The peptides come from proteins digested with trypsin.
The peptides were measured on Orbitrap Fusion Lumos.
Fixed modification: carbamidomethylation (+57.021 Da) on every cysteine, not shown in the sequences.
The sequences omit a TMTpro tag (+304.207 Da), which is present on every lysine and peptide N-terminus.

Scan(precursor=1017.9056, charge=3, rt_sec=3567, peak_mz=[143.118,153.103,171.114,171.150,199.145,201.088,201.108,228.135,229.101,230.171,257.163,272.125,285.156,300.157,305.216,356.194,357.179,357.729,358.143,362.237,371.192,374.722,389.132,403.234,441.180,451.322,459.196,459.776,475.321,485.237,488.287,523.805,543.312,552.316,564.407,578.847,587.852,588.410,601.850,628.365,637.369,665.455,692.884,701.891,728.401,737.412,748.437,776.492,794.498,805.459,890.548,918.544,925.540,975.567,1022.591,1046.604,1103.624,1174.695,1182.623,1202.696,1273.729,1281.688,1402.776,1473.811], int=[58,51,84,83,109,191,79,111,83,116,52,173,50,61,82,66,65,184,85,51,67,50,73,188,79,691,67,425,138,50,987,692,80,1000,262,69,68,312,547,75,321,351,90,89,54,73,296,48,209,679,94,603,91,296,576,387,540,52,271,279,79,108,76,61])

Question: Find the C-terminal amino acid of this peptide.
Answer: Residue: lysine (K).

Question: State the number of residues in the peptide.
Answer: It contains 24 residues.

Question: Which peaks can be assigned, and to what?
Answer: GL-CO internal 143.118, GL internal 171.114, VV-CO internal 171.150, VV internal 199.145, AE internal 201.088, PM-CO internal 201.108, GLG internal 228.135, PM internal 229.101, AEA internal 272.125, GAGV internal 285.156, VAE internal 300.157, whole tag 305.216, GVAE internal 357.179, PME internal 358.143, b1+ 362.237, VAEA internal 371.192, CPM internal 389.132, y1+ 451.322, PMET internal 459.196, b2+ 475.321, y2+ 564.407, b3+ 588.410, y3+ 665.455, b4+ 748.437, y4-H2O+ 776.492, y4+ 794.498, b5+ 805.459, a6+ 890.548, b6+ 918.544, y5+ 925.540, b7+ 975.567, y6+ 1022.591, b8+ 1046.604, b9+ 1103.624, a10+ 1174.695, y7+ 1182.623, b10+ 1202.696, b11+ 1273.729, y8+ 1281.688, b12+ 1402.776, b13+ 1473.811

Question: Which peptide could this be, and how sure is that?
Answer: GLLCGLGAGVAEAVVVVCPMETIK, 99%

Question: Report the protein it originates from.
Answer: Tricarboxylate transport protein, mitochondrial (Slc25a1, Q8JZU2), residues 124 to 147.

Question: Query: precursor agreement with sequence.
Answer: Theoretical m/z = 1017.9015, thus error = +4.0 ppm.